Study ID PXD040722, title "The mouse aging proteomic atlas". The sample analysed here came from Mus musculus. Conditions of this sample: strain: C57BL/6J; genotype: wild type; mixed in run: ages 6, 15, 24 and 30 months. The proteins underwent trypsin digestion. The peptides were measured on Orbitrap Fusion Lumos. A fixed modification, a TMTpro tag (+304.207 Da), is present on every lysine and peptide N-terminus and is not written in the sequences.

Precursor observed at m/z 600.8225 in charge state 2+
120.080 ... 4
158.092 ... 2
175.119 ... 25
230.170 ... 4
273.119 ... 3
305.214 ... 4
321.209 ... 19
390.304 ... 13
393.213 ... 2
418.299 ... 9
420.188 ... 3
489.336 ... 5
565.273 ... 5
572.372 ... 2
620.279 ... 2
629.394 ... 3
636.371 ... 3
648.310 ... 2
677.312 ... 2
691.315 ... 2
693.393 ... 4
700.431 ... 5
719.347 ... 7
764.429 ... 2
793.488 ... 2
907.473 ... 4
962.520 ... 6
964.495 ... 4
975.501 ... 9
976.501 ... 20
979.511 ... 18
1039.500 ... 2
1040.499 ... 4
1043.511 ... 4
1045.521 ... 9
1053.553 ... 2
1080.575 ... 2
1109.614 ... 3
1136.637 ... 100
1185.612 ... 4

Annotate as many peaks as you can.
120.080 -> Imm-F, 158.092 -> y1-NH3, 175.119 -> y1, 273.119 -> y2-NH3, 305.214 -> tag ion, 390.304 -> a1, 418.299 -> b1, 420.188 -> y3-NH3, 489.336 -> b2, 565.273 -> y5, 572.372 -> b3-CH4SO, 629.394 -> b4-CH4SO, 636.371 -> b3, 648.310 -> y6-CH4SO, 693.393 -> b4, 700.431 -> b5-CH4SO, 719.347 -> y7-CH4SO, 764.429 -> b5

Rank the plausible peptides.
IAM(+15.99)GAFDR (high)